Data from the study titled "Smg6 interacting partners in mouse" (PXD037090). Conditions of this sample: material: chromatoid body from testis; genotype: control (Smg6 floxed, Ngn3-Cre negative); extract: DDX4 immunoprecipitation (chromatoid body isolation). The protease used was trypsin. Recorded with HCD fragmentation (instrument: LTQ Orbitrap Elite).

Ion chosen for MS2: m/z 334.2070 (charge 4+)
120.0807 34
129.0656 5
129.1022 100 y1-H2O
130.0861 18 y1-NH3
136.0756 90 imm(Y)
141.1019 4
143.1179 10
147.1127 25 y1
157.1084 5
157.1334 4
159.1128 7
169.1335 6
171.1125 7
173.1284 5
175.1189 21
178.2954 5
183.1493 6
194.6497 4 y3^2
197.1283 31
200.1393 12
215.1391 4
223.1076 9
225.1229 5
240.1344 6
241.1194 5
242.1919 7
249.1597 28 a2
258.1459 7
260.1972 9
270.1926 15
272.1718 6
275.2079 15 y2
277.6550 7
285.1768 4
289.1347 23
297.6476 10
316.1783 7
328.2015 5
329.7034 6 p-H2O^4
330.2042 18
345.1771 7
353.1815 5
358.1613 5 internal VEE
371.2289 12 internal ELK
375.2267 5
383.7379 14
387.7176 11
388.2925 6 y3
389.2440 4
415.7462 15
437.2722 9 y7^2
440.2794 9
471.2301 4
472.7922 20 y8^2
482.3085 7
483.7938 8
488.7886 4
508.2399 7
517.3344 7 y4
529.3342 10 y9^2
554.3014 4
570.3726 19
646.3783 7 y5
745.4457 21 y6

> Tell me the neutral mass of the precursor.
Evaluating 4 × (m/z − 1.00728) gives 1332.799 Da.

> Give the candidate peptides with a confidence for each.
IYIAKVEELKK
Estimated confidence: 99%
Close rivals: n/a

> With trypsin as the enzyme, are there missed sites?
The count is 2, after K5 and K10.